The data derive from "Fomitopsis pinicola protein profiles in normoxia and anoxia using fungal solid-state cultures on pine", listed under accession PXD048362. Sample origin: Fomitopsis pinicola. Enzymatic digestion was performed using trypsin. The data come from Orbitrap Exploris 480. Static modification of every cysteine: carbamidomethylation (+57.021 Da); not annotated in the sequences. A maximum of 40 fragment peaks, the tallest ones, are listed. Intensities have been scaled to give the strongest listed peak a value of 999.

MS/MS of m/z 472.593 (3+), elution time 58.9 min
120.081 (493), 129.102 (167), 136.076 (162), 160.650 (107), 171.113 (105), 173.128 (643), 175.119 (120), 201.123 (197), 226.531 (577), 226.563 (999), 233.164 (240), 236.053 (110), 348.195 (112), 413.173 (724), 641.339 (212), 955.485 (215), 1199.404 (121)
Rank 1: SLFISNISHELR - 90%
Calculated monoisotopic mass: 1414.7569 Da
Bonds covered: 5 of 11
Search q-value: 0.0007
Protein: dolichol kinase (FOMPIDRAFT_1036293, S8E8N6)
Residues whose order the peaks leave open: S1-L2, S5-I7, S8-L11
Annotated peaks: 120.081 -> imm(F), 173.128 -> a2, 175.119 -> y1, 201.123 -> b2, 348.195 -> b3, 641.339 -> y5, 955.485 -> y8